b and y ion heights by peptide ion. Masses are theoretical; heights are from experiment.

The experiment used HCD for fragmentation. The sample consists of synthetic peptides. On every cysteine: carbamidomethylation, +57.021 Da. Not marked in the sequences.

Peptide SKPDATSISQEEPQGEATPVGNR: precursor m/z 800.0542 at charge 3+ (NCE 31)
175.119	3	y1
216.134	8	b2
271.656	4	y5++
346.183	7	y3
542.305	30	y5
563.286	37	y11++
572.778	2	b11++
600.299	3	b6
643.352	12	y6
687.331	4	b7
714.389	21	y7
749.855	3	b14++
799.874	2	y15++
800.415	100	b8
843.432	8	y8
887.447	5	b9
900.453	33	y9
1015.505	5	b10
1028.512	7	y10
1125.565	40	y11
1144.548	5	b11
1273.591	23	b12
1383.650	2	y13

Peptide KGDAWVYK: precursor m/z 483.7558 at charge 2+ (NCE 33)
147.113	100	y1
186.124	7	b2
301.151	16	b3
310.176	93	y2
372.188	9	b4
409.245	24	y3
558.267	27	b5
595.324	7	y4
657.336	44	b6
666.361	24	y5
781.388	13	y6
820.399	18	b7
838.409	78	y7

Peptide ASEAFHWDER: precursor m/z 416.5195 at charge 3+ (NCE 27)
159.076	22	b2
175.119	15	y1
288.119	16	b3
304.162	100	y2
371.667	56	y5++
419.188	15	y3
445.201	28	y6++
480.720	42	y7++
545.241	34	y8++
588.757	73	y9++
605.268	60	y4
643.283	1	b6
742.327	39	y5
889.395	12	y6
960.432	8	y7

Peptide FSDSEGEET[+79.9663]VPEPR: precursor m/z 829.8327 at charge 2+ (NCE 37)
175.119	22	y1
235.108	20	b2
272.172	92	y2
350.135	9	b3
498.267	100	y4
597.336	26	y5

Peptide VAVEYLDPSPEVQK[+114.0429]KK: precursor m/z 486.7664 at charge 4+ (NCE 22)
171.113	5	b2
270.181	3	b3
324.194	1	y7+++
385.556	39	y9+++
399.224	10	b4
423.898	10	y10+++
485.788	21	y7++
529.304	6	y8++
562.287	31	b5
577.830	100	y9++
591.984	1	y14+++
635.344	43	y10++
675.371	8	b6
691.886	2	y11++
773.417	5	y12++
790.398	5	b7
837.938	2	y13++
970.568	1	y7

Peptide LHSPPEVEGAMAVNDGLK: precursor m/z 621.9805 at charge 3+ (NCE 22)
147.113	5	y1
251.150	4	b2
260.197	1	y2
317.218	6	y3
331.169	2	b6++
338.182	2	b3
358.701	2	y7++
380.703	14	b7++
424.221	26	y8++
432.245	4	y4
445.224	22	b8++
459.739	9	y9++
473.735	63	b9++
488.250	6	y10++
509.254	80	b10++
546.288	33	y5
552.771	7	y11++
574.774	24	b11++
602.306	3	y12++
610.292	26	b12++
645.357	77	y6
659.827	5	b13++
661.330	26	b6
716.394	100	y7
760.399	26	b7
763.880	1	y15++
807.396	2	y16++
847.434	63	y8
859.414	2	b17++
889.441	14	b8
918.471	13	y9
946.463	13	b9
975.493	33	y10
1017.500	36	b10
1104.535	8	y11
1148.541	2	b11
1219.578	1	b12